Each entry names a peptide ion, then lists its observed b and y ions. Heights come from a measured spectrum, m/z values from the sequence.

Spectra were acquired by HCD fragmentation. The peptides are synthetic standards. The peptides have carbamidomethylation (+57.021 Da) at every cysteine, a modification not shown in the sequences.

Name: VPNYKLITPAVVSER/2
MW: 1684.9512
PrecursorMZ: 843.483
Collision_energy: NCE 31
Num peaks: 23
175.119 30 y1
197.128 14 b2
311.171 28 b3
391.194 6 y3
474.235 30 b4
490.262 6 y4
589.330 2 y5
602.330 25 b5
606.869 14 y11^2+
688.401 8 y12^2+
715.414 33 b6
745.422 8 y13^2+
757.420 70 y7
793.949 62 y14^2+
828.498 17 b7
858.468 84 y8
929.545 8 b8
971.552 97 y9
1084.636 100 y10
1097.635 2 b10
1212.731 36 y11
1375.794 11 y12
1489.837 11 y13

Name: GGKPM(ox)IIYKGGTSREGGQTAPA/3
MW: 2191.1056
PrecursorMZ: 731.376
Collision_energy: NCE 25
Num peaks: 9
187.108 100 y2
243.145 2 b3
258.145 6 y3
713.401 2 b7
876.465 2 b8
917.467 4 b18^2+
967.991 9 b19^2+
975.491 10 y19^2+
1003.510 98 b20^2+

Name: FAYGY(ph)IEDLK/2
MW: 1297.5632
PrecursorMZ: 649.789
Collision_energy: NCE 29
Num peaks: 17
147.113 7 y1
219.113 47 b2
260.197 26 y2
375.224 8 y3
382.176 5 b3
439.198 2 b4
459.204 3 y7^2+
504.266 9 y4
540.736 87 y8^2+
576.255 5 y9^2+
617.350 13 y5
682.227 3 b5
860.380 17 y6
917.402 98 y7
1039.381 2 b8
1080.465 100 y8
1151.502 24 y9

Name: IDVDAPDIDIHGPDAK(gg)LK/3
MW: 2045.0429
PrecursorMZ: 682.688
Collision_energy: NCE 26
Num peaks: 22
147.113 2 y1
229.118 34 b2
260.197 2 y2
328.187 5 b3
443.214 7 b4
490.270 3 y8^2+
514.251 6 b5
546.812 6 y9^2+
573.372 5 y4
604.325 4 y10^2+
660.867 9 y11^2+
718.381 5 y12^2+
766.907 100 y13^2+
785.452 3 y6
802.426 48 y14^2+
842.473 15 y7
859.939 70 y15^2+
909.473 59 y16^2+
966.987 47 y17^2+
979.532 11 y8
1092.616 4 y9
1207.643 5 y10

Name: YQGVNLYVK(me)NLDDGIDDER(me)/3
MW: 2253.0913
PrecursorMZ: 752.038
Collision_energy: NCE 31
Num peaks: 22
189.135 4 y1
292.129 26 b2
318.177 27 y2
349.151 13 b3
433.204 6 y3
448.219 2 b4
548.231 4 y4
659.318 10 y11^2+
708.852 9 y12^2+
718.337 18 y6
790.384 20 y13^2+
833.364 12 y7
846.926 11 y14^2+
903.947 32 y15^2+
948.391 9 y8
953.481 6 y16^2+
981.992 100 y17^2+
1046.021 6 y18^2+
1061.475 3 y9
1175.517 7 y10
1317.628 3 y11
1416.697 2 y12

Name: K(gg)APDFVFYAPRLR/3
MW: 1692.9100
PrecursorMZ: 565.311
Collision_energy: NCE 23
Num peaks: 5
314.182 29 b2
584.835 6 y9^2+
642.348 1 y10^2+
690.875 100 y11^2+
726.393 5 y12^2+

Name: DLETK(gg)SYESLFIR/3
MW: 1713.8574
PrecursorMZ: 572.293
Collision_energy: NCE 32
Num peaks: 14
175.119 40 y1
229.118 49 b2
288.203 19 y2
358.161 11 b3
435.271 72 y3
459.209 7 b4
548.355 28 y4
628.835 11 y9^2+
635.388 100 y5
679.359 15 y10^2+
764.430 60 y6
788.378 6 b6
927.493 27 y7
1014.525 63 y8